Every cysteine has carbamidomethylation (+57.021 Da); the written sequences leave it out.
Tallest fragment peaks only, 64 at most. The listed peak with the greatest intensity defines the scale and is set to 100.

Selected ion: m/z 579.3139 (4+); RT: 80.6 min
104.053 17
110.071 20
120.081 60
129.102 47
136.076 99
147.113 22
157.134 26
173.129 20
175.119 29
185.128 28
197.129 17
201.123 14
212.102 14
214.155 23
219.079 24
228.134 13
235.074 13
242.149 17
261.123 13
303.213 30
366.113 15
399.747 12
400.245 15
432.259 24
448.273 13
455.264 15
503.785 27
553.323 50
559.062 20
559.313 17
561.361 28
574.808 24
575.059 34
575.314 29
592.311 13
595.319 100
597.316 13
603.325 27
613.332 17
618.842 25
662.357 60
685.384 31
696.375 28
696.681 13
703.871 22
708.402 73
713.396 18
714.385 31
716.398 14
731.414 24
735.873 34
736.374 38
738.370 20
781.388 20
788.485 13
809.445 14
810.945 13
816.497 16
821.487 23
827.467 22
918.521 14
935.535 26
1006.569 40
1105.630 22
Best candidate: QIKPYTLM(ox)SMVANLLYEKR
Est. probability: 99%
Formula: C104H172N26O29S2; Monoisotopic mass: 2313.2225 Da; Cleavages seen: 14 of 18; From protein: Proteasome subunit beta type-3 (PSMB3, P49720); Position in protein: 81-99; Taxon: Homo sapiens; Observed mass: 2313.226 Da
Annotation:
104.053 17 M immonium
110.071 20 none
120.081 60 none
129.102 47 none
136.076 99 Y immonium
147.113 22 none
157.134 26 none
173.129 20 none
175.119 29 y1
185.128 28 none
197.129 17 none
201.123 14 none
212.102 14 none
214.155 23 a2
219.079 24 SM internal
228.134 13 NL internal
235.074 13 M(ox)S internal
242.149 17 b2
261.123 13 PY internal
303.213 30 y2
366.113 15 M(ox)SM internal
399.747 12 none
400.245 15 none
432.259 24 y3
448.273 13 none
455.264 15 none
503.785 27 y8++
553.323 50 y9++
559.062 20 none
559.313 17 none
561.361 28 none
574.808 24 parent-H2O++++
575.059 34 parent-NH3++++
575.314 29 parent-NH3++++ 13C
592.311 13 none
595.319 100 y4
597.316 13 none
603.325 27 none
613.332 17 b5-NH3
618.842 25 y10++
662.357 60 y11++
685.384 31 none
696.375 28 none
696.681 13 none
703.871 22 y12-CH4SO++
708.402 73 y5
713.396 18 b6-H2O
714.385 31 b6-NH3
716.398 14 none
731.414 24 b6
735.873 34 y12++
736.374 38 y12++ 13C
738.370 20 b13-H2O++
781.388 20 none
788.485 13 none
809.445 14 none
810.945 13 none
816.497 16 none
821.487 23 y6
827.467 22 b7-NH3
918.521 14 none
935.535 26 y7
1006.569 40 y8
1105.630 22 y9

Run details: Organism(s): Homo sapiens. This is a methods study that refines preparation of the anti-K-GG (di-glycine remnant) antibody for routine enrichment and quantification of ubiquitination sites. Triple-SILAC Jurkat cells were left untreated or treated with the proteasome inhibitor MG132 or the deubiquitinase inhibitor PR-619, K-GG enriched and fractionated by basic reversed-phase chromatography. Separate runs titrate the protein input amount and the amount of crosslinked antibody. Sample details: extract: K-GG peptide immunoprecipitation; dose: 10 mg protein input. The sample was digested using trypsin. Which fragmentation method? HCD.